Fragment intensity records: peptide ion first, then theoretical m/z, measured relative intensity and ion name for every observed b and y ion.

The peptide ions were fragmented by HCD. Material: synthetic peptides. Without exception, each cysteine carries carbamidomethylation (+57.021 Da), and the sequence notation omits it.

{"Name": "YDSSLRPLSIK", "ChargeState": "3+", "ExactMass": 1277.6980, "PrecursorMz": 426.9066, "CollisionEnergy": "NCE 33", "mz": [147.113, 260.197, 279.098, 279.186, 347.229, 357.237, 366.130, 413.779, 457.295, 460.313, 500.811, 510.261, 557.366, 558.325, 722.347, 913.583, 1019.516], "height": [999, 203, 207, 10, 156, 58, 13, 98, 154, 23, 756, 9, 178, 941, 12, 83, 26], "ion": ["y1", "y2", "b2", "y5 2+", "y3", "y6 2+", "b3", "y7 2+", "y8 2+", "y4", "y9 2+", "b9 2+", "y5", "y10 2+", "b6", "y8", "b9"]}

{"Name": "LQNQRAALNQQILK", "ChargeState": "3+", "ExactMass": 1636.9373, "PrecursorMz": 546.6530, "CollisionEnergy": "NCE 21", "mz": [147.113, 242.150, 260.197, 320.680, 356.193, 356.198, 372.224, 373.281, 391.717, 428.766, 448.259, 501.340, 505.281, 569.310, 577.854, 629.398, 633.339, 641.883, 689.881, 698.905, 743.441, 746.423, 762.934, 782.427, 856.525, 927.562, 998.599], "height": [37, 226, 26, 15, 35, 35, 18, 9, 99, 15, 64, 8, 28, 19, 19, 31, 40, 42, 51, 999, 118, 35, 177, 42, 58, 22, 7], "ion": ["y1", "b2", "y2", "b5 2+", "b3", "b6 2+", "y6 2+", "y3", "b7 2+", "y7 2+", "b8 2+", "y4", "b9 2+", "b10 2+", "y10 2+", "y5", "b11 2+", "y11 2+", "b12 2+", "y12 2+", "y6", "b13 2+", "y13 2+", "b7", "y7", "y8", "y9"]}

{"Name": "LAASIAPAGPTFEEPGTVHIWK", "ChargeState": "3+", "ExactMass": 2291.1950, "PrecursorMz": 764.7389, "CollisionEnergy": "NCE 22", "mz": [147.113, 185.128, 256.166, 333.192, 343.198, 456.282, 469.266, 527.319, 583.335, 722.367, 770.893, 799.404, 883.449, 918.968, 937.525, 975.510, 1019.026, 1054.544], "height": [32, 209, 87, 33, 124, 125, 68, 162, 23, 22, 33, 64, 999, 687, 104, 113, 155, 184], "ion": ["y1", "b2", "b3", "y2", "b4", "b5", "y8 2+", "b6", "y4", "y12 2+", "y13 2+", "y14 2+", "y16 2+", "y17 2+", "y8", "y18 2+", "y19 2+", "y20 2+"]}

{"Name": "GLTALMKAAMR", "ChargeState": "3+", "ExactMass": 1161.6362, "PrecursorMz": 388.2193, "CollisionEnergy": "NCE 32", "mz": [171.113, 175.119, 189.102, 272.160, 288.668, 306.159, 354.188, 377.197, 410.730, 446.249, 448.234, 496.773, 576.329, 707.369, 820.453, 891.490], "height": [202, 282, 7, 27, 117, 97, 173, 300, 207, 190, 999, 204, 899, 851, 323, 42], "ion": ["b2", "y1", "y3 2+", "b3", "y5 2+", "y2", "y6 2+", "y3", "y7 2+", "y8 2+", "y4", "y9 2+", "y5", "y6", "y7", "y8"]}

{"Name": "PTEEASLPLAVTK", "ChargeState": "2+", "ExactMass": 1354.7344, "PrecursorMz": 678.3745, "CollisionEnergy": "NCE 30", "mz": [147.113, 199.108, 248.160, 328.150, 347.229, 418.266, 457.193, 528.230, 615.262, 628.403, 728.346, 741.487, 828.519, 899.556, 938.483, 1009.520, 1028.599, 1157.641, 1258.689], "height": [256, 631, 440, 313, 161, 149, 392, 277, 147, 999, 129, 210, 581, 493, 50, 49, 384, 539, 323], "ion": ["y1", "b2", "y2", "b3", "y3", "y4", "b4", "b5", "b6", "y6", "b7", "y7", "y8", "y9", "b9", "b10", "y10", "y11", "y12"]}

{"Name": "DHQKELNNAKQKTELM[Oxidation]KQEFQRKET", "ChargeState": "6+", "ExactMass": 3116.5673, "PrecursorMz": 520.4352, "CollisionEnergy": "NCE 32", "mz": [120.066, 253.093, 255.127, 267.156, 319.648, 331.185, 376.190, 377.203, 381.152, 393.535, 398.547, 404.719, 433.212, 436.221, 447.559, 469.241, 478.920, 485.254, 509.247, 512.602, 525.752, 528.268, 533.270, 555.617, 561.951, 589.799, 593.311, 597.317, 604.649, 638.289, 642.323, 647.335, 653.829, 661.363, 670.835, 690.033, 727.377, 751.727, 789.741, 791.898, 808.431, 842.422, 937.474, 1065.532], "height": [301, 999, 27, 15, 214, 34, 130, 41, 253, 36, 28, 226, 74, 50, 48, 169, 126, 205, 123, 69, 152, 54, 283, 100, 129, 117, 181, 485, 115, 73, 127, 54, 74, 114, 99, 59, 76, 36, 47, 66, 63, 57, 57, 33], "ion": ["y1", "b2", "b4 2+", "y4 2+", "b5 2+", "y5 2+", "b6 2+", "y3", "b3", "b10 3+", "y9 3+", "y6 2+", "b7 2+", "b11 3+", "y10 3+", "y7 2+", "b12 3+", "y11 3+", "b4", "b13 3+", "b9 2+", "y12 3+", "y8 2+", "b14 3+", "y13 3+", "b10 2+", "b15 3+", "y9 2+", "y14 3+", "b5", "b16 3+", "y15 3+", "b11 2+", "y5", "y10 2+", "y16 3+", "y11 2+", "y18 3+", "y19 3+", "y12 2+", "y6", "y13 2+", "y7", "y8"]}

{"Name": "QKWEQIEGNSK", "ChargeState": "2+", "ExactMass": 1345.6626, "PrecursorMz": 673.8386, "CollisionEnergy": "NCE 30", "mz": [147.113, 234.145, 257.161, 348.188, 405.209, 443.240, 534.252, 545.762, 557.270, 572.283, 600.786, 609.809, 647.336, 775.394, 813.425, 904.437, 1090.516, 1200.564], "height": [111, 144, 77, 51, 349, 147, 348, 17, 16, 70, 27, 192, 317, 365, 19, 430, 999, 20], "ion": ["y1", "y2", "b2", "y3", "y4", "b3", "y5", "y9 2+", "b9 2+", "b4", "b10 2+", "y10 2+", "y6", "y7", "b6", "y8", "y9", "b10"]}